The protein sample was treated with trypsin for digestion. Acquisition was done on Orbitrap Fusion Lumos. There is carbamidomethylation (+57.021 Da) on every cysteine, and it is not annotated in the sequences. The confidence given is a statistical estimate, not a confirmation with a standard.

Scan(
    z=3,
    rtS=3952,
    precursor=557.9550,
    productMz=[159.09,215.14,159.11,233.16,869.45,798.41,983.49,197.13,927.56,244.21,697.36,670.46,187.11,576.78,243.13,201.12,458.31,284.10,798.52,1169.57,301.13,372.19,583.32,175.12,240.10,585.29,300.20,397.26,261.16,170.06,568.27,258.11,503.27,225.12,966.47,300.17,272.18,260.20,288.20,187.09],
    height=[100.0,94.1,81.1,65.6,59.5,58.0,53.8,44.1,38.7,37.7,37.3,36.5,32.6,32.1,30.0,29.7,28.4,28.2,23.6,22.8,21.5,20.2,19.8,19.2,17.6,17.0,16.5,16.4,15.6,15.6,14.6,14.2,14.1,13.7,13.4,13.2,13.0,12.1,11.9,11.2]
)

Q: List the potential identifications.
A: ELFIWNATNGEHIK (very strong)

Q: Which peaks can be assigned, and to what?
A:
  159.09 imm. W
  215.14 a(2)+
  225.12 b(2)-H2O+
  233.16 internal-LF-CO
  243.13 b(2)+
  260.20 y(2)+
  261.16 internal-LF
  272.18 internal-IW-CO
  300.17 internal-IW
  301.13 internal-WN
  372.19 b(3)-H2O+
  397.26 y(3)+
  576.78 y(10)-NH3++
  583.32 y(5)+
  585.29 y(10)++
  697.36 y(6)+
  798.41 y(7)+
  869.45 y(8)+
  966.47 y(9)-NH3+
  983.49 y(9)+
  1169.57 y(10)+

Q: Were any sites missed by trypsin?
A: No.

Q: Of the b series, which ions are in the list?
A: b2.

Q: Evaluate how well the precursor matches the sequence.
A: m/z calculated: 557.9545. Resulting error: +0.9 ppm.

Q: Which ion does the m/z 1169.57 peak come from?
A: m/z 1169.57 is labelled y(10)+, which refers to the last 10 residues (WNATNGEHIK), charge 1+.